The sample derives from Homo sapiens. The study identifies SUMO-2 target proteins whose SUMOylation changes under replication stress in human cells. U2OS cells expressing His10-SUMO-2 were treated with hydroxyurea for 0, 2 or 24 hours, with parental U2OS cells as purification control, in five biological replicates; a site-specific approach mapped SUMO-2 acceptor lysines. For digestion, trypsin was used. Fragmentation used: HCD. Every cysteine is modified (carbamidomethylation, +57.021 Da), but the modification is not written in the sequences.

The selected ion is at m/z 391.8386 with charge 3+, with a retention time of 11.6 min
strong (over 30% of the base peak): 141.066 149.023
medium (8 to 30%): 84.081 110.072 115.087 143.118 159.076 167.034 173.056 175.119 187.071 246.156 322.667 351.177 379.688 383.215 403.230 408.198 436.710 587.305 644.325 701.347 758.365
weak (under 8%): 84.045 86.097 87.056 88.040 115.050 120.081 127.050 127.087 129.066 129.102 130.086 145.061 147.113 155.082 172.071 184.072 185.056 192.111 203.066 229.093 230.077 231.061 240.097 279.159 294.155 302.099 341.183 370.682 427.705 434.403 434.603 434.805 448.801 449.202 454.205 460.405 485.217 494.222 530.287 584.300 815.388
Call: ADDGGGGGGFHAR
Confidence: 99%
Alternative assignments: none in contention
PTMs: none
Matched intensity: 52%
From protein: POU domain, class 3, transcription factor 1 (POU3F1, Q03052)
Species: Homo sapiens
Neutral mass: 1172.494 Da
Ion assignments:
379.69	y8^2+
159.08	a2
187.07	b2
351.18	y7^2+
110.07	immonium H
408.20	y9^2+
436.71	y10^2+
383.22	y3
175.12	y1
246.16	y2
322.67	y6^2+
644.33	y6
701.35	y7
587.31	y5
758.37	y8
173.06	internal-DG
88.04	immonium D
115.05	internal-GG
294.16	y5^2+
530.29	y4
231.06	internal-DD
494.22	y11^2+
230.08	internal-DGG
172.07	internal-GGG
120.08	immonium F
145.06	internal-DG-CO
485.22	y11-H2O^2+
87.06	internal-GG-CO
203.07	internal-DD-CO
815.39	y9
192.11	y3^2+
229.09	internal-GGGG
302.10	b3